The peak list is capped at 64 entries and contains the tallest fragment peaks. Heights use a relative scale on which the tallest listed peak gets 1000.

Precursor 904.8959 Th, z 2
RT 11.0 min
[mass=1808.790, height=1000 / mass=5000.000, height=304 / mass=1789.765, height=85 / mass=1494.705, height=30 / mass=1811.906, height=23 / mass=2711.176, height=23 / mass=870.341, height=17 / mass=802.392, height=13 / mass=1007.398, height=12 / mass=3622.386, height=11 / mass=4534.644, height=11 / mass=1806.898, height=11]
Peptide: NKSETLEHQYDEC(cam)R
Posterior probability: 60%
Measured neutral mass: 1807.777 Da
Peak assignments: 802.392 (b7) | 870.341 (y6) | 1007.398 (y7) | 1808.790 (precursor)

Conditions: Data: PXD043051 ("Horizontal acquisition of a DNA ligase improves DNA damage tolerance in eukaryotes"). Material from Adineta vaga was analysed. The sample: material: whole animal soluble protein extract. Digestion of the proteins employed trypsin. Spectra from timsTOF Pro.